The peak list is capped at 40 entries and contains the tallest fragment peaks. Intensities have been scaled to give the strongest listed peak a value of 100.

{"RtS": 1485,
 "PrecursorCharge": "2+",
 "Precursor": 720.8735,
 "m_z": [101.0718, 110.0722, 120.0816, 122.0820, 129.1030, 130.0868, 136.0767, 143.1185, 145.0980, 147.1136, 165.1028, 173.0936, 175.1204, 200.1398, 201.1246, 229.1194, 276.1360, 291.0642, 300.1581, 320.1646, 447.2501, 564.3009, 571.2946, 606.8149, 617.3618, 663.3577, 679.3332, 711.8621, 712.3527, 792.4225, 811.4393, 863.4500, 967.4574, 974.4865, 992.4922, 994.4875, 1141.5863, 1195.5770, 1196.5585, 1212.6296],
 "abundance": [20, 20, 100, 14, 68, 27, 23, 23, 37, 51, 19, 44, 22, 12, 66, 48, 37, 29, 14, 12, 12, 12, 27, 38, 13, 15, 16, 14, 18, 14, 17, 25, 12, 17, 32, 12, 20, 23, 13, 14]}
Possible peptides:
1) DLAGC(cam)IH(cam)GLSNVK - 75%
Measured neutral mass: 1439.732 Da
Fragment annotation:
y1-H2O 129.1030
a2 201.1246
y1 147.1136
b2 229.1194
y11++ 606.8149
y10++ 571.2946
y1-NH3 130.0868
y11-NH3 1195.5770
y10 1141.5863
immonium H 110.0722
p-NH3++ 712.3527
y7 811.4393
y12++ 663.3577
y11 1212.6296
b3 300.1581
p-H2O++ 711.8621
y6 617.3618
b9 994.4875
y4 447.2501

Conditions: The sample material stems from Homo sapiens. Conditions of this sample: material: kidney biopsy, formalin-fixed paraffin-embedded; clinical group: focal segmental glomerulosclerosis (children). The digest was prepared with trypsin. The instrument in this experiment was Q Exactive HF; ions were fragmented by HCD.